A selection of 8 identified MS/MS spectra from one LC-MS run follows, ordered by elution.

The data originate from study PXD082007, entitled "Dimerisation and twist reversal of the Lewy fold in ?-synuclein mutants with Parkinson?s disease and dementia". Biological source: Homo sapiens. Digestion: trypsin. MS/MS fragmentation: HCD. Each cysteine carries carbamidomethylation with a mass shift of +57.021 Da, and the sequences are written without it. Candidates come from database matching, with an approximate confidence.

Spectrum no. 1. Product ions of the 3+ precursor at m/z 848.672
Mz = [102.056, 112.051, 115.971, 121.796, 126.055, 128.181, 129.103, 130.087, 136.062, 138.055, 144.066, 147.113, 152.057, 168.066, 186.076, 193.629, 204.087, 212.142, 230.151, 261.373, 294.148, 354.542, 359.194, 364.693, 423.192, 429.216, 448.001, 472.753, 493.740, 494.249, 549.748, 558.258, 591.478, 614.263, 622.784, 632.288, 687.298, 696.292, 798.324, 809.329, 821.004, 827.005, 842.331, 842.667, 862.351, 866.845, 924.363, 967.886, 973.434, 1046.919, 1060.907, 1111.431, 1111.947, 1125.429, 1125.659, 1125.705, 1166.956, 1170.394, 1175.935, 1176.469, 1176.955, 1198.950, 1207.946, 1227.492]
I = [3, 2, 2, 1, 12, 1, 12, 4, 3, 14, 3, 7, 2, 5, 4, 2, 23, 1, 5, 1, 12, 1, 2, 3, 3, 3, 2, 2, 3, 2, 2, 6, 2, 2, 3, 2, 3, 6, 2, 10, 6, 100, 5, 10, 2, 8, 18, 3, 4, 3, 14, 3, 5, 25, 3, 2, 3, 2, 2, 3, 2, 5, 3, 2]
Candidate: ASRRGAEEEEEEEDDDSGEEM(ox)K as its M+1 isotope, probability 99%
Marked peaks:
m/z 827.01: parent-CH4SO+++
m/z 1125.43: b20++
m/z 924.36: b16++
m/z 1060.91: b19++
m/z 294.15: y2
m/z 129.10: y1-H2O
m/z 809.33: b14++
m/z 842.67: parent-NH3+++
m/z 866.85: b15++
m/z 147.11: y1
m/z 696.29: y6
m/z 558.26: b10++
m/z 1198.95: b21++
m/z 230.15: y2-CH4SO
m/z 842.33: parent-H2O+++
m/z 130.09: y1-NH3
m/z 622.78: b11++
m/z 102.06: immonium E
m/z 687.30: b12++
m/z 429.22: b8++
m/z 493.74: b9++
m/z 364.69: b7++
m/z 967.89: b17++
m/z 423.19: y3
m/z 632.29: y6-CH4SO
m/z 359.19: y3-CH4SO
m/z 549.75: b10-NH3++
m/z 1170.39: y10
m/z 1227.49: y21-H2O++
m/z 614.26: b11-NH3++

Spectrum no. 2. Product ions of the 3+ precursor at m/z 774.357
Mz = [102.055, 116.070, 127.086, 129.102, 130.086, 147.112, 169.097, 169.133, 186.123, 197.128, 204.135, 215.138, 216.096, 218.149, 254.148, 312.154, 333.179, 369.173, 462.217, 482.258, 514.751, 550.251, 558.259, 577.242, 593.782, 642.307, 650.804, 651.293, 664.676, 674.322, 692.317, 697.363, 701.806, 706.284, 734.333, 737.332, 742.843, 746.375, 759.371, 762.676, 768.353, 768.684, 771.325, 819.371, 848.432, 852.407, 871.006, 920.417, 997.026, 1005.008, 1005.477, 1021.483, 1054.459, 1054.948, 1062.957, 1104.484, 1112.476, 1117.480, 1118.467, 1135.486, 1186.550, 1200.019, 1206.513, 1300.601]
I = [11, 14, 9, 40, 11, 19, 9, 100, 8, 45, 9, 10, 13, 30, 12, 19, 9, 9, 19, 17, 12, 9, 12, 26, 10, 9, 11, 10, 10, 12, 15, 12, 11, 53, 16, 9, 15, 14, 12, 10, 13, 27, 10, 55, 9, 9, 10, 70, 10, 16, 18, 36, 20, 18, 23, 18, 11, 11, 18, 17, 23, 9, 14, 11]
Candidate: PVDGIKESSDSANTTIEDEDAK, probability 99%
Cleavage: one end was not made by the enzyme
Marked peaks:
m/z 169.13: a2
m/z 920.42: y8
m/z 819.37: y7
m/z 706.28: y6
m/z 197.13: b2
m/z 129.10: y1-H2O
m/z 1021.48: y9
m/z 218.15: y2
m/z 768.68: parent-NH3+++
m/z 577.24: y5
m/z 1186.55: b12
m/z 1062.96: y20++
m/z 1054.46: y20-NH3++
m/z 147.11: y1
m/z 462.22: y4
m/z 312.15: b3
m/z 1118.47: y10-NH3
m/z 482.26: b5
m/z 692.32: b14-H2O++
m/z 742.84: b15-H2O++
m/z 768.35: parent-H2O+++
m/z 216.10: int. NT
m/z 558.26: b11++
m/z 514.75: b10++
m/z 1300.60: b13
m/z 102.06: immonium E
m/z 650.80: b13++
m/z 1117.48: y10-H2O
m/z 130.09: y1-NH3
m/z 593.78: b12++
m/z 215.14: int. TI
m/z 333.18: y3
m/z 369.17: b4

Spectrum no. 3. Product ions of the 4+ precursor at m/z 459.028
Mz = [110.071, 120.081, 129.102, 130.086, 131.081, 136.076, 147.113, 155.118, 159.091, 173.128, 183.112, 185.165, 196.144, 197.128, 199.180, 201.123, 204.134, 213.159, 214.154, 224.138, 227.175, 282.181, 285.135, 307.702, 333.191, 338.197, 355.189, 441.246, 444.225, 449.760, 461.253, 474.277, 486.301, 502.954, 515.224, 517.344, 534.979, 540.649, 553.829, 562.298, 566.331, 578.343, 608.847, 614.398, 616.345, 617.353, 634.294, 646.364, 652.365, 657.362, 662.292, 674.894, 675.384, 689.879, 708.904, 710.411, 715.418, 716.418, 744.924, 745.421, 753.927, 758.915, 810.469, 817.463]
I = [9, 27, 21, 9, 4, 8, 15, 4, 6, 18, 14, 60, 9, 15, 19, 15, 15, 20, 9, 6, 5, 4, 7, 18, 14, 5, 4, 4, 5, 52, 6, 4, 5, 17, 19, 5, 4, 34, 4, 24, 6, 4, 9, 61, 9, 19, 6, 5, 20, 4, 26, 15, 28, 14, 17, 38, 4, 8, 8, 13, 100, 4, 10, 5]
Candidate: VLLSALERLKHRPDGK as its M+1 isotope, probability 99%
Marked peaks:
m/z 753.93: y13++
m/z 185.17: a2
m/z 710.41: y12++
m/z 540.65: y14+++
m/z 129.10: y1-H2O
m/z 213.16: b2
m/z 502.95: y13+++
m/z 147.11: y1
m/z 674.89: y11++
m/z 204.13: y2
m/z 745.42: y13-NH3++
m/z 810.47: y14++
m/z 110.07: immonium H
m/z 130.09: y1-NH3
m/z 744.92: y13-H2O++
m/z 553.83: y9++
m/z 578.34: y15+++
m/z 355.19: y6++

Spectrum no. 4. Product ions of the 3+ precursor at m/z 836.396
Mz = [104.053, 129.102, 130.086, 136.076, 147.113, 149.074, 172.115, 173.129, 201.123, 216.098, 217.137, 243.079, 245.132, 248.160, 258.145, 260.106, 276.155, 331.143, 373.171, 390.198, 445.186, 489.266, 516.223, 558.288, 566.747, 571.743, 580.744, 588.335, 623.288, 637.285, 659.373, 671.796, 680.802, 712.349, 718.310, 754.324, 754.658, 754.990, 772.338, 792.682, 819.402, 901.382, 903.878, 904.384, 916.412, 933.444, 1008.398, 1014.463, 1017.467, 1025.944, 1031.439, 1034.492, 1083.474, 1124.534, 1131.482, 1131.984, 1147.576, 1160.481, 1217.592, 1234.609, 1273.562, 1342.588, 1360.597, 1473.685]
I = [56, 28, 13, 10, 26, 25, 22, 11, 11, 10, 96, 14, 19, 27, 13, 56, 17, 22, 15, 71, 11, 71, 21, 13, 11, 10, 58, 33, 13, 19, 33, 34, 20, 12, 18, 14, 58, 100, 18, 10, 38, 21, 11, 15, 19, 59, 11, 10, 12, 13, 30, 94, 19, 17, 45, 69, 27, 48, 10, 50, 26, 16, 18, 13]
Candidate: MQAARCPTDELSLTNCAVVNEK, probability 99%
Cleavage: one end was not made by the enzyme
Marked peaks:
m/z 1034.49: y9
m/z 390.20: y3
m/z 489.27: y4
m/z 933.44: y8
m/z 580.74: b10++
m/z 104.05: immonium M
m/z 260.11: b2
m/z 1234.61: y11
m/z 1160.48: b10
m/z 819.40: y7
m/z 671.80: b12-H2O++
m/z 659.37: y6
m/z 588.34: y5
m/z 1031.44: b9
m/z 129.10: y1-H2O
m/z 1147.58: y10
m/z 147.11: y1
m/z 1273.56: b11
m/z 331.14: b3
m/z 516.22: b9++
m/z 680.80: b12++
m/z 637.29: b11++
m/z 916.41: b8
m/z 718.31: b6
m/z 1360.60: b12
m/z 276.16: y2
m/z 1124.53: y20++
m/z 1342.59: b12-H2O
m/z 373.17: y3-NH3
m/z 243.08: b2-NH3
m/z 130.09: y1-NH3
m/z 1473.69: b13
m/z 258.15: y2-H2O
m/z 1017.47: y9-NH3
m/z 173.13: int. LS-CO
m/z 201.12: int. LS
m/z 445.19: int. NCAV
m/z 1217.59: y11-NH3
m/z 216.10: int. TN
m/z 571.74: b10-H2O++

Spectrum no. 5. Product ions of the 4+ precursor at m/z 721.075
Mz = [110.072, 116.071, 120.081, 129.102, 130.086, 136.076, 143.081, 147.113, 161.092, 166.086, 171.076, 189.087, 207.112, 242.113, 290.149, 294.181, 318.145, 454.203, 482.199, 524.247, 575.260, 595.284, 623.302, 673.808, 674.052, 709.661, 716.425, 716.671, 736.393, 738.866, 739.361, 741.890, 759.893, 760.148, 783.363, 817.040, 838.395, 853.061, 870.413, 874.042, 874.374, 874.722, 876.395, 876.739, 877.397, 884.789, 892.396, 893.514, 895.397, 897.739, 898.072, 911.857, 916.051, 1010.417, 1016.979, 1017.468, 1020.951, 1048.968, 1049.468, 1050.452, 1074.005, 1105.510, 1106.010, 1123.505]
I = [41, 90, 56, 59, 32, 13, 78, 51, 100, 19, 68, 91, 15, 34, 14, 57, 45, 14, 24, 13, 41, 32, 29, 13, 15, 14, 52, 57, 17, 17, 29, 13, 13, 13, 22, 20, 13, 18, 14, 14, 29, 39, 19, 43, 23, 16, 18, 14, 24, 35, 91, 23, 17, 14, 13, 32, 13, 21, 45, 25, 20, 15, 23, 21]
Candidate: STAGDTHLGGEDFDN(deam)RM(ox)VSHLAEEFK as its M+1 isotope, probability 90%
Marked peaks:
m/z 161.09: a2
m/z 189.09: b2
m/z 898.07: y24+++
m/z 171.08: b2-H2O
m/z 129.10: y1-H2O
m/z 294.18: y2
m/z 120.08: immonium F
m/z 147.11: y1
m/z 1049.47: y18++
m/z 110.07: immonium H
m/z 242.11: b3-H2O
m/z 130.09: y1-NH3
m/z 595.28: y10-NH3++
m/z 1017.47: y18-CH4SO++
m/z 623.30: y5
m/z 739.36: y12++
m/z 1106.01: y19++
m/z 783.36: b8
m/z 817.04: y21+++
m/z 1074.01: y19-CH4SO++
m/z 736.39: y6
m/z 674.05: y24++++ isotope
m/z 870.41: y14++
m/z 1020.95: y17++
m/z 673.81: y24++++

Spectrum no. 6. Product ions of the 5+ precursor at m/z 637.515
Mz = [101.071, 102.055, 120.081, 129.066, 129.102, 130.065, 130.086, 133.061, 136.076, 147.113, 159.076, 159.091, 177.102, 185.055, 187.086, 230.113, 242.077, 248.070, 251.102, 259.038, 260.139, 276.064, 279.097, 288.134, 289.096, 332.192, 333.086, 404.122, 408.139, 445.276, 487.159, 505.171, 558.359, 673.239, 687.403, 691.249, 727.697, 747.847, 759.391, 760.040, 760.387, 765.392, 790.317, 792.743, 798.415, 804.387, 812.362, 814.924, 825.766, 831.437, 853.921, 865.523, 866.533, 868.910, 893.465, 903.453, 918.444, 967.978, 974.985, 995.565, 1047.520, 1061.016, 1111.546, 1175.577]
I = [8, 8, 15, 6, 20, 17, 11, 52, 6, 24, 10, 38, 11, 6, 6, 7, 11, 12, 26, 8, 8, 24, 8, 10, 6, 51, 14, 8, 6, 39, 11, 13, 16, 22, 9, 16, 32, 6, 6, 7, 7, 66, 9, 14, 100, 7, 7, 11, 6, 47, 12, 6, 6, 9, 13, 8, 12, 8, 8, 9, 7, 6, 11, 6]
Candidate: DCGATWVVLGHSERRHVFGESDELIGQK as its M+1 isotope, probability 90%
Marked peaks:
m/z 798.42: y21+++
m/z 765.39: y20+++
m/z 332.19: y3
m/z 831.44: y22+++
m/z 445.28: y4
m/z 159.09: immonium W
m/z 727.70: y19+++
m/z 276.06: b2
m/z 147.11: y1
m/z 673.24: b6-H2O
m/z 129.10: y1-H2O
m/z 691.25: b6
m/z 558.36: y5
m/z 120.08: immonium F
m/z 333.09: b3
m/z 893.47: y23+++
m/z 505.17: b5
m/z 248.07: a2
m/z 487.16: b5-H2O
m/z 130.09: y1-NH3
m/z 288.13: int. TW
m/z 687.40: y6
m/z 790.32: b7
m/z 404.12: b4
m/z 102.06: immonium E
m/z 260.14: int. TW-CO
m/z 101.07: immonium Q
m/z 230.11: int. GAT
m/z 129.07: int. GA
m/z 289.10: int. CGA

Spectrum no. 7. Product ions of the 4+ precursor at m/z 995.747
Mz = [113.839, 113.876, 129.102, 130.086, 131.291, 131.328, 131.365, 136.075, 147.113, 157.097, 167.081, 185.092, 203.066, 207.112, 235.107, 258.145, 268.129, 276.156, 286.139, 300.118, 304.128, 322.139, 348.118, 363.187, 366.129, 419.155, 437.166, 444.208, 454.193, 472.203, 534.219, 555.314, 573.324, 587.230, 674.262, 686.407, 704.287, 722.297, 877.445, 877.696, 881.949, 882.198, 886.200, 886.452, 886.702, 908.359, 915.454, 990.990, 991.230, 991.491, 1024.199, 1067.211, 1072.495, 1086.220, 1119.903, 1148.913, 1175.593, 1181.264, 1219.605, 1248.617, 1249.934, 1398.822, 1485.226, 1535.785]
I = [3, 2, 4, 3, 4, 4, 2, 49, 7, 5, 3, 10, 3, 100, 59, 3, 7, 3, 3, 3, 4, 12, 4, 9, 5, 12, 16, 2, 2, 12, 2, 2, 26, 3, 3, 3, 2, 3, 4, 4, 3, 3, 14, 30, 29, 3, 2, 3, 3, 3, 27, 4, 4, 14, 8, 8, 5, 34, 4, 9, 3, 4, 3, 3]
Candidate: AYSDPSTGEPATYGELQQRCRPDQLTGLSLLPLSEK as its M+2 isotope, probability 90%
Marked peaks:
m/z 207.11: a2
m/z 235.11: b2
m/z 136.08: immonium Y
m/z 1181.26: y32+++
m/z 1024.20: y27+++
m/z 573.32: y5
m/z 437.17: b4
m/z 1086.22: y29+++
m/z 472.20: int. PSTGE
m/z 419.16: b4-H2O
m/z 322.14: b3
m/z 185.09: int. PS
m/z 363.19: y3
m/z 1248.62: y34+++
m/z 1148.91: y31+++
m/z 1119.90: y30+++
m/z 268.13: int. PST-H2O
m/z 147.11: y1
m/z 366.13: int. YSD
m/z 157.10: int. PS-CO
m/z 129.10: y1-H2O
m/z 1219.61: y33+++
m/z 1067.21: y28+++
m/z 304.13: b3-H2O
m/z 1398.82: y13
m/z 348.12: int. YSD-H2O
m/z 276.16: y2
m/z 722.30: b7
m/z 300.12: int. SDP
m/z 130.09: y1-NH3
m/z 908.36: b9
m/z 203.07: int. SD
m/z 1535.79: y27++
m/z 167.08: int. PS-H2O
m/z 686.41: y6
m/z 258.15: y2-H2O
m/z 286.14: int. PST
m/z 990.99: parent-NH3++++
m/z 534.22: b5
m/z 704.29: b7-H2O
m/z 555.31: y5-H2O

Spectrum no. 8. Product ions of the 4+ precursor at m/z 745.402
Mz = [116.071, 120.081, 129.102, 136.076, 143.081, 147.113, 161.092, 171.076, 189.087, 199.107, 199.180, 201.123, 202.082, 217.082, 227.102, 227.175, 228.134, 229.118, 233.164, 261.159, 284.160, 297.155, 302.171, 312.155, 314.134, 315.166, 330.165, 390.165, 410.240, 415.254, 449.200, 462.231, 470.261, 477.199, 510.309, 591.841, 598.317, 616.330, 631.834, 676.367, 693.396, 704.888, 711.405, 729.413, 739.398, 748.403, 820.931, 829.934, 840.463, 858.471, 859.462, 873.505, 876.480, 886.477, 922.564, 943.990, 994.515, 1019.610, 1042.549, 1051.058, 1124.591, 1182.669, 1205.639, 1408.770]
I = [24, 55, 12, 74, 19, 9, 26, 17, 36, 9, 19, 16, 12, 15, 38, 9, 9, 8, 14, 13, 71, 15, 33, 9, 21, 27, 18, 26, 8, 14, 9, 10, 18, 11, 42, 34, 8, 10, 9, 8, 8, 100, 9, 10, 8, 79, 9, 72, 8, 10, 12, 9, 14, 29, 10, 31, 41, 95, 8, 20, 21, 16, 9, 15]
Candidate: STLINSLFLTDLYSPEYPGPSHRIKK as its M+2 isotope, probability 99%
Marked peaks:
m/z 704.89: y12++
m/z 1019.61: y9
m/z 748.40: y13++
m/z 136.08: immonium Y
m/z 829.93: y14++
m/z 284.16: b3-H2O
m/z 120.08: immonium F
m/z 510.31: y9++
m/z 994.52: y17++
m/z 227.10: int. PE
m/z 189.09: b2
m/z 591.84: y10++
m/z 302.17: b3
m/z 943.99: y16++
m/z 886.48: y15++
m/z 315.17: int. INS
m/z 161.09: a2
m/z 390.17: int. PEY
m/z 314.13: int. SPE
m/z 1124.59: y19++
m/z 1051.06: y18++
m/z 199.18: int. LI-CO
m/z 330.17: int. LTD
m/z 470.26: y12+++
m/z 171.08: b2-H2O
m/z 201.12: int. SL
m/z 1182.67: y10
m/z 1408.77: y12
m/z 297.16: int. INS-H2O
m/z 217.08: int. TD
m/z 415.25: b4
m/z 876.48: b8
m/z 233.16: int. LF-CO
m/z 261.16: int. LF
m/z 129.10: y1-H2O
m/z 859.46: b8-NH3
m/z 202.08: int. NS
m/z 477.20: int. YSPE
m/z 462.23: int. NSLF
m/z 922.56: y8
m/z 858.47: b8-H2O
m/z 729.41: b7
m/z 616.33: b6
m/z 711.41: b7-H2O
m/z 199.11: int. PE-CO
m/z 227.18: int. LI
m/z 1205.64: b11
m/z 312.16: int. LTD-H2O
m/z 820.93: y14-H2O++
m/z 147.11: y1
m/z 228.13: int. IN
m/z 1042.55: y18-NH3++
m/z 229.12: int. DL
m/z 739.40: y13-H2O++
m/z 598.32: b6-H2O